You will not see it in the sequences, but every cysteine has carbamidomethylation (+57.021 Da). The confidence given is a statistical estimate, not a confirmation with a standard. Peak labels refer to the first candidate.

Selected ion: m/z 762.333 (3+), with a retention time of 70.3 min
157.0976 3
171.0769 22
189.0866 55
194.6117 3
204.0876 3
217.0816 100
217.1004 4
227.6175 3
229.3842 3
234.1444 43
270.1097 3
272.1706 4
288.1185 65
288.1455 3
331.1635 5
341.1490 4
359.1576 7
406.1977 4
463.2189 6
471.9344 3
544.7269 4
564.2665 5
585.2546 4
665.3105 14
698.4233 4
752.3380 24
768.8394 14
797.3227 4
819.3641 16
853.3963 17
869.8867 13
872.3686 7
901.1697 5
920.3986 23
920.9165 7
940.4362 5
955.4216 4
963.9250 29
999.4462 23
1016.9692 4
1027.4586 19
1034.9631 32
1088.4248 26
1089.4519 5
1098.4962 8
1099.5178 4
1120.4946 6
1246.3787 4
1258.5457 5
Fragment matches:
y2: 234.1444
y4: 406.1977
y5: 463.2189
y6: 564.2665
y7: 665.3105
y8: 752.3380
y9: 853.3963
y10: 940.4362
y11: 1027.4586
y12: 1098.4962
y16++: 768.8394
y17++: 819.3641
y18++: 869.8867
y19++: 920.3986
y20++: 963.9250
y21++: 999.4462
y22++: 1034.9631
b2: 217.0816
b3: 288.1185
b4: 359.1576
b11: 1088.4248
b13: 1258.5457
y3-H2O: 331.1635
y20-NH3++: 955.4216
b3-H2O: 270.1097
b4-H2O: 341.1490
a2: 189.0866
Putative peptide: SEAASTTTTTDVASSTSTTGGDSK, carrying a sodium ion in place of a proton (+21.982 Da) at an undetermined site (0.90)

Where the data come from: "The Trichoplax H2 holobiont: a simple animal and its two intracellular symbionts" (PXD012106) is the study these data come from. The sample analysed here came from Trichoplax sp. H2. Recorded for this sample: material: whole animals. The digestion used trypsin. Measured on Q Exactive (HCD).